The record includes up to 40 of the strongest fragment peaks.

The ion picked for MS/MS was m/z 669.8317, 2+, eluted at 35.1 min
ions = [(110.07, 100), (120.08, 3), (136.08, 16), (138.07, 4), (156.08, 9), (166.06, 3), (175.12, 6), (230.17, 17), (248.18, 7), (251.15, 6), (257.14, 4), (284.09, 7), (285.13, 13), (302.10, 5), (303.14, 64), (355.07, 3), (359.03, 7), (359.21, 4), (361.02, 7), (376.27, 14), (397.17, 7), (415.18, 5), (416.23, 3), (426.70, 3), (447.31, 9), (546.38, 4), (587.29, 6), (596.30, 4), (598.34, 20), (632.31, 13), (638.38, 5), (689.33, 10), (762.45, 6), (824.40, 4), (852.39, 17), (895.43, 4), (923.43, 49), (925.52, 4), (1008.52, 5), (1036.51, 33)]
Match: (+229.16)-ETGDGYAIHF
Match confidence: high
Modified residues: a TMT 6/10/11-plex tag on the N-terminus | Chemical formula: C58[13C]4H88N13[15N]O19 | Calculated mass: 1337.6455 Da | Precursor mass error: +2.5 ppm | Cleavages seen: 7 of 9 | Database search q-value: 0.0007
Fragment matches:
ion	m/z
Imm-H	110.07
Imm-F	120.08
Imm-Y	136.08
tag ion	230.17
internal IH	251.15
y2-H2O	285.13
y2	303.14
b1	359.21
y3	416.23
b9²⁺	587.29
b4	632.31
b5	689.33
a6	824.40
b6	852.39
a7	895.43
b7	923.43
a8	1008.52
b8	1036.51

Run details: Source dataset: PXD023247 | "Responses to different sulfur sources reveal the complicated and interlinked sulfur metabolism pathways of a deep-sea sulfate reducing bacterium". Source organism: Oceanidesulfovibrio marinus. Sample conditions: run type: fraction series; strain: CS1; material: cells. Digested with trypsin. Instrument used: Q Exactive Plus. Fragmentation used: HCD.